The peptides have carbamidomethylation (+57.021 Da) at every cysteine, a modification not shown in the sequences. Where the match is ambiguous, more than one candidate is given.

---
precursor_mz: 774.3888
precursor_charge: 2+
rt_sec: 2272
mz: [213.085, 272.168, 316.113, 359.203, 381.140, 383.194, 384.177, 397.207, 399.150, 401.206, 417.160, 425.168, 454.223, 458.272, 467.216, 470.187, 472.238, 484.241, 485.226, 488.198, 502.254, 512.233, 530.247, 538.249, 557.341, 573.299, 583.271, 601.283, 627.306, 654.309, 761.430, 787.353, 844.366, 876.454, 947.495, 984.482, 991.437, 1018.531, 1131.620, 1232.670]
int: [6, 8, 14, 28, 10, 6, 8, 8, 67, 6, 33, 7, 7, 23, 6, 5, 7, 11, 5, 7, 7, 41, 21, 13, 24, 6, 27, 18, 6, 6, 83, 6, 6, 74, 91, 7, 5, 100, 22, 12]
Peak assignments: y2 (272.168); y3 (359.203); y4 (458.272); y5 (557.341); y7 (761.430); y8 (876.454); y9 (947.495); y10 (1018.531); y11 (1131.620); y12 (1232.670); b3 (316.113); b4 (417.160); b5 (530.247); b6 (601.283); b8 (787.353); b9 (844.366); b10 (991.437); b4-18 (399.150); b5-18 (512.233); b6-18 (583.271); b7-18 (654.309); a5 (502.254)
ID: DAETLAADGFVVSPR [almost certain, 99%]
Elemental formula: C67H106N18O24 | Calculated monoisotopic mass: 1546.7627 Da | Precursor error: +0.2 ppm | Intensity explained: 85% | Backbone bonds with an ion: 11 of 14 | Protein: Glutathione hydrolase proenzyme (CCNA_00565, A0A0H3C5S0) | Protein positions: 171-185 | Protein's organism: Caulobacter vibrioides | Order not shown by the fragments: D1-E3, P14-R15

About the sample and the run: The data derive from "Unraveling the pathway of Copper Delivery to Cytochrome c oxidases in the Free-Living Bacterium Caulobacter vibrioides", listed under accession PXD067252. The sample comes from Caulobacter vibrioides NA1000. Experimental condition: strain: NA1000; material: whole cells. Digest: trypsin. Instrument for these spectra: timsTOF Pro.